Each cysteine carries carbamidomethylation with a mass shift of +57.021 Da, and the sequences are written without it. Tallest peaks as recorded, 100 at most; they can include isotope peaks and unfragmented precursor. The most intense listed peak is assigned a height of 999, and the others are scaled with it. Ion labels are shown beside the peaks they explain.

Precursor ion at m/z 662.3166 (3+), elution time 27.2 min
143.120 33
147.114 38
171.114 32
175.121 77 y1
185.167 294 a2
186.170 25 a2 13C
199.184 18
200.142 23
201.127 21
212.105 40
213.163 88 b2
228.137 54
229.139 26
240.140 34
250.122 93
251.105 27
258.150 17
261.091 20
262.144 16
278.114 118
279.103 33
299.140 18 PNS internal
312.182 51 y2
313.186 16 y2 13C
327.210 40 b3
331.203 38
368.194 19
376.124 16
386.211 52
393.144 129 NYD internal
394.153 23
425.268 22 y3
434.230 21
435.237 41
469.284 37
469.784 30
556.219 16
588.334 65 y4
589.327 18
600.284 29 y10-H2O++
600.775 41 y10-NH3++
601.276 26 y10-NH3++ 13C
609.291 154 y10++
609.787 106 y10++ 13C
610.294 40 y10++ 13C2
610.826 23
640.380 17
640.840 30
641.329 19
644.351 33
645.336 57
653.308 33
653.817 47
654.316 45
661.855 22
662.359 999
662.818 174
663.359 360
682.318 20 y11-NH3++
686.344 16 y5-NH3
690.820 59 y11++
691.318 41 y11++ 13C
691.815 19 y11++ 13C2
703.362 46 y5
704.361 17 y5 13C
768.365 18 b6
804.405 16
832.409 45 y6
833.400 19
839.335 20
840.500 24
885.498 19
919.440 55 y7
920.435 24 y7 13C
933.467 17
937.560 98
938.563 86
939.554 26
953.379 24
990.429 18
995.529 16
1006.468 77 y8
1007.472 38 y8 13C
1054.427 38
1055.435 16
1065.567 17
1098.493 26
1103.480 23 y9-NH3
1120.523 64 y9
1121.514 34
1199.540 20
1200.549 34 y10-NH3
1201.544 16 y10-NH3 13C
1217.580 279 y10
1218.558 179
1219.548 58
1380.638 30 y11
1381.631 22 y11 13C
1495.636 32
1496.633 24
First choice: VINYDYPNSSEDYIHR
Conf.: high, 99%
Also possible: -
Theoretical neutral mass: 1983.8963 Da
Precursor mass error: +16.0 ppm
Matched intensity: 37%
Backbone bonds with an ion: 13 of 15
Protein match: Probable ATP-dependent RNA helicase DDX5 (DDX5, P17844)
Species: Homo sapiens
Order taken from the database: V1-I2, Y4-D5

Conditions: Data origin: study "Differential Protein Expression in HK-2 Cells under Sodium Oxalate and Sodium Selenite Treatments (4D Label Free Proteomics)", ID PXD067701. Origin (species): Homo sapiens. Sample conditions: strain: HK-2; material: cells; treatment: sodium oxalate. Digestion protease: trypsin. Which instrument and fragmentation? Q Exactive and HCD.